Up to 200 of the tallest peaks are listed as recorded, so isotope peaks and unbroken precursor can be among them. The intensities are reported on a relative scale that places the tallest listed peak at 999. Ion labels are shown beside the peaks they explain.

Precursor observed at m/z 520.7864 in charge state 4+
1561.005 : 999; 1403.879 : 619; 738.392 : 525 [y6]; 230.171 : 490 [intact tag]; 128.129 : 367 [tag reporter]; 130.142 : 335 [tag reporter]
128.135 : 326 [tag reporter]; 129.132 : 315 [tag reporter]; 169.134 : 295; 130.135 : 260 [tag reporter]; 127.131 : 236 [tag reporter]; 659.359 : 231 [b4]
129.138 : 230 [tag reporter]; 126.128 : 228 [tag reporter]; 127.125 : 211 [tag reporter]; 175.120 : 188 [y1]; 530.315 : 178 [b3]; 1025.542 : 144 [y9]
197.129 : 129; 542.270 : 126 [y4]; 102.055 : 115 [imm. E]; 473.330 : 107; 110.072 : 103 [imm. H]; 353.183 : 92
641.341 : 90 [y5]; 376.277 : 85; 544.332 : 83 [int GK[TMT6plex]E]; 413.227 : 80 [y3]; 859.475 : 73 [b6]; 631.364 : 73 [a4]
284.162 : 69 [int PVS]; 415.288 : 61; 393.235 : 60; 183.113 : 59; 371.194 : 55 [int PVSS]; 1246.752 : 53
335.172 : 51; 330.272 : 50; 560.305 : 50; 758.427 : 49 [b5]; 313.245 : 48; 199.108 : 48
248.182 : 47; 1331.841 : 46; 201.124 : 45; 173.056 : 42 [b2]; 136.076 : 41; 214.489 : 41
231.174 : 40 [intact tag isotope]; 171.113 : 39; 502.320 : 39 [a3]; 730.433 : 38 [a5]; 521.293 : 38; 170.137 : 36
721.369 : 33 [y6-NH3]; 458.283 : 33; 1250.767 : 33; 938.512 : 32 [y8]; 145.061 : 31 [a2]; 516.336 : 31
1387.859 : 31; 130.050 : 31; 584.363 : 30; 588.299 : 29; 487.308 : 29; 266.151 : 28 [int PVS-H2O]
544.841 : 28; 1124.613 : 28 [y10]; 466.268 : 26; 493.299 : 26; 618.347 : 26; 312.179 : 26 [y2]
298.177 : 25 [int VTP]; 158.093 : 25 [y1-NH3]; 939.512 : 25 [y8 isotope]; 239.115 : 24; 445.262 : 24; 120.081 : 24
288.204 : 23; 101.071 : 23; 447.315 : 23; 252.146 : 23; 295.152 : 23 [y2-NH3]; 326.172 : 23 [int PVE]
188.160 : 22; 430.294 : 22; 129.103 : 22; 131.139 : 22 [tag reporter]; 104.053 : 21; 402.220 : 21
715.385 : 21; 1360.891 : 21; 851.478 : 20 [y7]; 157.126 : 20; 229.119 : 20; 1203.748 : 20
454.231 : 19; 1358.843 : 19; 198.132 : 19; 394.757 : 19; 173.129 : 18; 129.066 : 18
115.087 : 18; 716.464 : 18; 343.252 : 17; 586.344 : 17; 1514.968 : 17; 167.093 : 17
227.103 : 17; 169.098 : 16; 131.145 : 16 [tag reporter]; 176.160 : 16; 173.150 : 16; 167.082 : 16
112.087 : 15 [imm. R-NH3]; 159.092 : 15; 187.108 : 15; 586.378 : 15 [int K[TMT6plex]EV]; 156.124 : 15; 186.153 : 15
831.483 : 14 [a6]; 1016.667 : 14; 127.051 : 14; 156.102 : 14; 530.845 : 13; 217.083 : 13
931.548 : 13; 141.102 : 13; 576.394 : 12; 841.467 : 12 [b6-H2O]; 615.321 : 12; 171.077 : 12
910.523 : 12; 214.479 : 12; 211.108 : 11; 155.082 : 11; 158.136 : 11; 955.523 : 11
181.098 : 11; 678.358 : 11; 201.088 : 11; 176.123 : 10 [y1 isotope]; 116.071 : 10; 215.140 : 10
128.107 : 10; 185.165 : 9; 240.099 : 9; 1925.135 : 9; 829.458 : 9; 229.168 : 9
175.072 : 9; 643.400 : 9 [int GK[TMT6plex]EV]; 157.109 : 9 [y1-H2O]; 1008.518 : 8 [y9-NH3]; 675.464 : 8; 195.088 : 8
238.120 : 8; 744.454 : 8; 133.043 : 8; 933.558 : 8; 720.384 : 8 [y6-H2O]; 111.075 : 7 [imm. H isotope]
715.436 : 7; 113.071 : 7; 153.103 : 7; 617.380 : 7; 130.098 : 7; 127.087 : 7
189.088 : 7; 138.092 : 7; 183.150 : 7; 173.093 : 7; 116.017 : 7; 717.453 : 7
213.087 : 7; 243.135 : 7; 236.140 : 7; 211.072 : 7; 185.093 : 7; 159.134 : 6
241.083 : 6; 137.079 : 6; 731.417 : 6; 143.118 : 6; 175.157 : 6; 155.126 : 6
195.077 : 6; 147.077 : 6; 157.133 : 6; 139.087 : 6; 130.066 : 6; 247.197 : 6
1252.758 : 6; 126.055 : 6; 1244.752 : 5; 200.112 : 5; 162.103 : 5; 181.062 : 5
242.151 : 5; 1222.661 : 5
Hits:
1. DGK[TMT6plex]EVTPVSSIPVETHR	99%
Modifications: a TMT 6/10/11-plex tag on K3
Chemical formula: C87[13C]4H151N24[15N]O30
Monoisotopic mass: 2079.1163 Da
Intensity explained: 55%
Bonds covered: 15 of 16
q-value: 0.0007
Species: Homo sapiens
Order not fixed by the main ion series: D1-G2

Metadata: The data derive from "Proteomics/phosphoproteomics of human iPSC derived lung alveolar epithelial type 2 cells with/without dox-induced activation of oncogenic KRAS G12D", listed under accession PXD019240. The sample was prepared from Homo sapiens. Recorded for this sample: strain: iPSC line with NKX2-1 GFP and SFTPC tdTomato reporters; material: iPSC-derived alveolar epithelial type 2 cells; genotype: doxycycline-inducible KRAS G12D in AAVS1; extract: whole proteome; tmt mix: doxycycline vs vehicle. Enzyme used for proteolysis: trypsin. Spectrometer: Q Exactive HF-X. Fragments with a clear isotope pattern were recalculated as singly charged ions.